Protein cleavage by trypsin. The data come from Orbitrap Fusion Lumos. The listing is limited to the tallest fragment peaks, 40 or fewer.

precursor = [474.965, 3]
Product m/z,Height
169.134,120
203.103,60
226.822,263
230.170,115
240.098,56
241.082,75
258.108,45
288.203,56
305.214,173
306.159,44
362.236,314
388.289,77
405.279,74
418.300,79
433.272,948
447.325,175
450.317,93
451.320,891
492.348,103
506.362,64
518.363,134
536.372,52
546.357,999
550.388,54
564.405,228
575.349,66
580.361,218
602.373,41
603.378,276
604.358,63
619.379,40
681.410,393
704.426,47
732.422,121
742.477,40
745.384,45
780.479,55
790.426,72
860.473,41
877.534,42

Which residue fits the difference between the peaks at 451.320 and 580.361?
A gap of 129.041 fits glutamate (E), residue mass 129.043.

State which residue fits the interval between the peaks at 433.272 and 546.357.
The peaks are 113.085 apart, matching leucine or isoleucine (L/I) with residue mass 113.084.

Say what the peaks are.
tag ion = 305.214, a1 = 405.279, b1 = 433.272, y1 = 451.320, a2 = 518.363, b2 = 546.357, y2 = 580.361, y3 = 681.410, b4 = 742.477, y4 = 780.479, y5 = 877.534

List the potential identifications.
[TMTpro]-QIPVTEK[TMTpro] - 99%

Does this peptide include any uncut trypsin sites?
No missed cleavages.

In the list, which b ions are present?
b1, b2 and b4.

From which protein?
Hypothetical abductin-like protein (Bd2372, Q6MKL6), residues 17 to 23.

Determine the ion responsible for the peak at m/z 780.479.
The signal at m/z 780.479 is annotated y4: the last 4 residues (VTEK), charge 1+.